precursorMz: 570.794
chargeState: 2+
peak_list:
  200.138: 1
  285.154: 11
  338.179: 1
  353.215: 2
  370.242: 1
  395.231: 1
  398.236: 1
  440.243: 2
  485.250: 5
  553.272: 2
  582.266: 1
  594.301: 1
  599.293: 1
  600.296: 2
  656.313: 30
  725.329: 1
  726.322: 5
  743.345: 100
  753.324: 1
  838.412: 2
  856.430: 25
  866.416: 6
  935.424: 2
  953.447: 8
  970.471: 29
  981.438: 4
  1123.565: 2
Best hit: GINISGNFYR, 99%
Neutral mass: 1139.573 Da
Peptide ends: one end was not made by the enzyme
Peak labels: 743.345 y6, 656.313 y5, 970.471 y8, 856.430 y7, 285.154 b3, 953.447 y8-NH3, 485.250 y3, 726.322 y6-NH3, 838.412 y7-H2O, 725.329 y6-H2O, 370.242 a4, 338.179 y2, 398.236 b4, 582.266 y4-NH3, 599.293 y4

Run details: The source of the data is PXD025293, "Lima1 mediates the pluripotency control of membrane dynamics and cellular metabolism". Sample organism: Mus musculus. Sample details: treatment: proximity-dependent biotinylation of Lima1 interactors; extract: anti-biotin antibody enrichment of biotinylated peptides. Protease used: trypsin. The mass spectrometer used for acquisition was timsTOF Pro. Fragment peaks have been charge-reduced to 1+ wherever their charge could be determined.